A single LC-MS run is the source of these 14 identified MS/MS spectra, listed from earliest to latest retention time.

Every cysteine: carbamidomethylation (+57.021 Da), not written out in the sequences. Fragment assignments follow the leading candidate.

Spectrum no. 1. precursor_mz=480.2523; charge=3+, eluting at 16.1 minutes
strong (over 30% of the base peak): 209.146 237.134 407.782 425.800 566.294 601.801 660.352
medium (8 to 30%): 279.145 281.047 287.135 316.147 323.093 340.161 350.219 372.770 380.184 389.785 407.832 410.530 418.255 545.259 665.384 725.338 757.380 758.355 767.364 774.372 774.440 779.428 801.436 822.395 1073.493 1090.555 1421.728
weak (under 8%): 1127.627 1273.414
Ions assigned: b5 (566.294); y5 (660.352); b2 (237.134); y10++ (601.801); y9++ (545.259); y6 (774.372); b3 (350.219); TDV internal (316.147)
Plausible peptides:
#1 HVITDVNNQKDR (high)
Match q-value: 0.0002
From protein: Arpin (arpin, A0A060WM35)

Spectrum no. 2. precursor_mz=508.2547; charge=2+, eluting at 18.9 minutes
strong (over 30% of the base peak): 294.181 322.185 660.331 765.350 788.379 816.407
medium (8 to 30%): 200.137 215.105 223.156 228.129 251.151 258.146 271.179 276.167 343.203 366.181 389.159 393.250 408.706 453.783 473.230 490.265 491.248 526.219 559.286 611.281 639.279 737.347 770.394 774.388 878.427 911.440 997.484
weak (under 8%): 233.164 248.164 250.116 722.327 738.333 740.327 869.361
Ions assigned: y6 (765.350); a2 (223.156); y7 (878.427); b2 (251.151); b3 (366.181); y2 (276.167); b6-H2O (722.327); b6 (740.327)
Plausible peptides:
#1 HLDTCLTR (high)
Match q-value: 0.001

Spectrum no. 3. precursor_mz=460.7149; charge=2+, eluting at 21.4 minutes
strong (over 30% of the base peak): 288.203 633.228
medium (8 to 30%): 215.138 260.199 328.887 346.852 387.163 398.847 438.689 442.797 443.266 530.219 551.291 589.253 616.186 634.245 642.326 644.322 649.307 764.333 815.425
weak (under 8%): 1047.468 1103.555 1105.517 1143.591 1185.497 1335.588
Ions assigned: b5 (633.228); y2 (288.203); b3 (387.163); y6 (764.333); y5 (649.307)
Plausible peptides:
#1 RDDMDLR (high)
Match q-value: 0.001

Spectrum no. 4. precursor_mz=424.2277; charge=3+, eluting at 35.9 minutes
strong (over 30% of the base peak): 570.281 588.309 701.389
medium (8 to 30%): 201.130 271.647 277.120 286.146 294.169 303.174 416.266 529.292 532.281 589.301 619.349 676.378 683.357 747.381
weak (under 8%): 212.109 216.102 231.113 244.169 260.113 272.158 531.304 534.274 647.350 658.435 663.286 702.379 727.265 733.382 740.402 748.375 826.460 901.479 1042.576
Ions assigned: y5 (588.309); b4 (570.281); y6 (701.389); y3 (416.266); y2-NH3 (286.146); y2 (303.174); b2 (294.169); EF internal (277.120); b5 (683.357); b3++ (212.109)
Plausible peptides:
#1 RHEFLGDLQR (very high)
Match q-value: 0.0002

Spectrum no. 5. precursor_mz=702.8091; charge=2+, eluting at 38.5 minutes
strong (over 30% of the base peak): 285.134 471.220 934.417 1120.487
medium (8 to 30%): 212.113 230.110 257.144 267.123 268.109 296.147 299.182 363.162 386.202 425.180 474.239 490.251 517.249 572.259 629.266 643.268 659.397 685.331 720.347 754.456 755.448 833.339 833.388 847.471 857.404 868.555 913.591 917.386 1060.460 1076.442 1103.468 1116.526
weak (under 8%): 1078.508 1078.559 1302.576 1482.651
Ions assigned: b2 (285.134); y10 (1120.487); y9 (934.417); b3 (471.220); y5 (517.249); a2 (257.144); b2-H2O (267.123); b4 (572.259); y9-NH3 (917.386); y10-NH3 (1103.468)
Plausible peptides:
#1 FHWTGCVGNGNR (high)
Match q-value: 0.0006

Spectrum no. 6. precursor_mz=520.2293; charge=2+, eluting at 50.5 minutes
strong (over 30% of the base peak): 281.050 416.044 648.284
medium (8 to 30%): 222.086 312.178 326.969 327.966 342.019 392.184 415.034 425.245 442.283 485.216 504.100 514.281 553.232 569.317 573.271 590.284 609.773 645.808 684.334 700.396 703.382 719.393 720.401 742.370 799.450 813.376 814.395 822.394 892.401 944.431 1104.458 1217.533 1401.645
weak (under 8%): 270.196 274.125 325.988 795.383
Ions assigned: b5 (648.284); b7 (892.401); y3 (392.184); b4 (485.216)
Plausible peptides:
#1 SHPYYPFE (high)
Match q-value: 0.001

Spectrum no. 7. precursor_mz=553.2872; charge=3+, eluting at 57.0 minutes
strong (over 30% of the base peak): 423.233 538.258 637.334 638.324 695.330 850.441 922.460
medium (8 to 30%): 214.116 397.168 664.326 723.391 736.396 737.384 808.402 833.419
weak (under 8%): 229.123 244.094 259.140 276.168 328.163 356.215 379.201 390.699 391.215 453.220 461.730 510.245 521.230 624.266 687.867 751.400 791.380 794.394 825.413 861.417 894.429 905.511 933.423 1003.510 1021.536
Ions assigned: y5 (637.334); y4 (538.258); y7 (850.441); y3 (423.233); b6 (695.330); b8 (922.460); y6 (736.396); b7 (808.402); b3 (397.168); y7-NH3 (833.419); b9 (1021.536); b8-NH3++ (453.220); y2-NH3 (259.140); b8++ (461.730); b4 (510.245); y4-NH3 (521.230); b7-NH3 (791.380); b9-H2O (1003.510); y2 (276.168)
Plausible peptides:
#1 VCHLQGINVVDFTR (very high)
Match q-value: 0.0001

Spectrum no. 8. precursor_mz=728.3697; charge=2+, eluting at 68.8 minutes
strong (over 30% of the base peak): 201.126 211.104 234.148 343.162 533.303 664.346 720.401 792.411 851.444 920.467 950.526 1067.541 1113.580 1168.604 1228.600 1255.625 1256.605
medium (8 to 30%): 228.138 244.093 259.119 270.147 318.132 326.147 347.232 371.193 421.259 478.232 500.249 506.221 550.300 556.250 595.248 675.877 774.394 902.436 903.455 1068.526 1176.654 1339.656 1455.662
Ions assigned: y10 (1228.600); y7 (851.444); y6 (720.401); y8 (950.526); y9 (1113.580); b2-NH3 (211.104); b3 (343.162); y11-NH3 (1339.656); b2 (228.138); b4 (506.221); y4 (550.300); y3 (421.259); a4 (478.232)
Plausible peptides:
#1 VQDYVMGIEFVR (very high)
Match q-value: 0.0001

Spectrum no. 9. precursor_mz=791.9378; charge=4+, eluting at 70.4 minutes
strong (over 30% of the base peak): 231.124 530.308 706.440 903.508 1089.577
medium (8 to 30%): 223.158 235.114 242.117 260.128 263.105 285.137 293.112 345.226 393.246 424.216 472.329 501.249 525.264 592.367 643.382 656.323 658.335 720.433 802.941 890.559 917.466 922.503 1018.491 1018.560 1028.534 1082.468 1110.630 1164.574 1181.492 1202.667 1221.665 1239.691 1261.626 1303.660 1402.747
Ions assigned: y7 (903.508); y9 (1089.577); y4 (530.308); b15++ (802.941); y10 (1202.667); b18-H2O++ (922.503); y17++ (917.466); y8-NH3++ (501.249); y5 (643.382); b6 (720.433); y3 (393.246)
Plausible peptides:
#1 KHIVLEAGKEILTGDVGTTIADPYLHFVK (high)
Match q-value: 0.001

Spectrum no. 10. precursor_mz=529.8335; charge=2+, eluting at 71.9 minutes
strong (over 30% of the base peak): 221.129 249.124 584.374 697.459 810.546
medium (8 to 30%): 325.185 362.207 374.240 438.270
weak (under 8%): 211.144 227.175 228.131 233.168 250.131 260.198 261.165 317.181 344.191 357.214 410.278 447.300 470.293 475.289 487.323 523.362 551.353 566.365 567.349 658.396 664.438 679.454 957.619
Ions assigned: y5 (584.374); a2 (221.129); y7 (810.546); b2 (249.124); y6 (697.459); b3 (362.207); PIN internal (325.185); IPIN internal (438.270); y3 (374.240); IP internal (211.144); b4 (475.289); y3-NH3 (357.214); y5-NH3 (567.349); y2 (260.198); y4 (487.323); LI internal (227.175); y8 (957.619); a4 (447.300); b3-H2O (344.191); y4-NH3 (470.293)
Plausible peptides:
#1 TFLIPINIK (very high)
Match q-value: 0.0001

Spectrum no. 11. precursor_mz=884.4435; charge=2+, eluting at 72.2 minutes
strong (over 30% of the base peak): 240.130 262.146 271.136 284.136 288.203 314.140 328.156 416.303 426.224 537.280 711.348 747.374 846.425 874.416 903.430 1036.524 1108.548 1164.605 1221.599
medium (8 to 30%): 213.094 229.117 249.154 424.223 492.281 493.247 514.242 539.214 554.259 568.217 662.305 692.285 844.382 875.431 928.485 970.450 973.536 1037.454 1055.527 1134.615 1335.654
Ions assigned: y13 (1221.599); y10 (1036.524); b3 (271.136); y7 (711.348); y5 (493.247); parent-H2O++ (875.431)
Plausible peptides:
#1 GNVYLGGAPDIFAMTGGK (high)
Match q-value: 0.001

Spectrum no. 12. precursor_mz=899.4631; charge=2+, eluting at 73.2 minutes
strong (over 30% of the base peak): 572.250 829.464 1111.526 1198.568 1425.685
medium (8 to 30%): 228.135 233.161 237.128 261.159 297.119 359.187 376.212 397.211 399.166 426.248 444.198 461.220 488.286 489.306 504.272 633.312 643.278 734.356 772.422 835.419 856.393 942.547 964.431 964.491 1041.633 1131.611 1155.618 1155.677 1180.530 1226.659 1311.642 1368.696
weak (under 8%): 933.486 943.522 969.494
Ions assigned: b5 (572.250); y7 (829.464); b8 (856.393); y8 (942.547); b6 (643.278); y3-NH3 (359.187); b4 (444.198); y6 (772.422); y4 (489.306); y3 (376.212); y9 (1041.633); FANQ internal (461.220); y10 (1155.677); b9 (969.494)
Plausible peptides:
#1 [Gln->pyro-Glu]-QFANQANVIGPWIQTK (high)
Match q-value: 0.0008

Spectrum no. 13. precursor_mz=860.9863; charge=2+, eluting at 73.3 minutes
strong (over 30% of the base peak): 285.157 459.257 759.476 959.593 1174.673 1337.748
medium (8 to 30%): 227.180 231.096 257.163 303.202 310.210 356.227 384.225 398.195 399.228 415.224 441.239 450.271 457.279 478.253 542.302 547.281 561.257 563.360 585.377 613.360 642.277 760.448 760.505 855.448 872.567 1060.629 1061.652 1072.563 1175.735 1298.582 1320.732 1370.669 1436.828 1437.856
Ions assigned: b3 (285.157); y7 (759.476); y12 (1337.748); y11 (1174.673); y9 (959.593); y5 (563.360); y4 (450.271); y10 (1060.629); y13 (1436.828); b4 (384.225); LPV internal (310.210); y8 (872.567); b5 (547.281); PVLF internal (457.279); a3 (257.163); y12-NH3 (1320.732); a4 (356.227); y3 (303.202)
Plausible peptides:
#1 ANVVYNTSLPVLFGVK (very high)
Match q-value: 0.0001

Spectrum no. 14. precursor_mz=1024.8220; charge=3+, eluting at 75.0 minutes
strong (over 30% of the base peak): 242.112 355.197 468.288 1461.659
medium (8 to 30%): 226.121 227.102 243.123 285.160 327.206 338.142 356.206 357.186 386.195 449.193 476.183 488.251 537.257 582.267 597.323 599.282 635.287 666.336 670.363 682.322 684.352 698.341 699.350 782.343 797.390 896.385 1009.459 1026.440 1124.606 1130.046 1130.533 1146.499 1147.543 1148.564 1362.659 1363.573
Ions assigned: b2 (242.112); b3 (355.197); y12 (1461.659); b4 (468.288); y7 (896.385); b7-H2O (797.390); y8 (1009.459); b5 (597.323); b6-H2O (666.336); y6 (782.343); a3 (327.206); b6 (684.352); y4 (449.193)
Plausible peptides:
#1 [Acetyl]-AQLLESMPGASTGQVVVTDHLNFWGGCR (high)
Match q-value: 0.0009

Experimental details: Material from Oncorhynchus mykiss was analysed. Experimental condition: material: posterior intestinal mucosa; treatment: mock exposure (sterile tryptic soya broth); time: 3 days post exposure; extract: FASP tryptic digest. Digest: trypsin. For these measurements the instrument was TripleTOF 5600.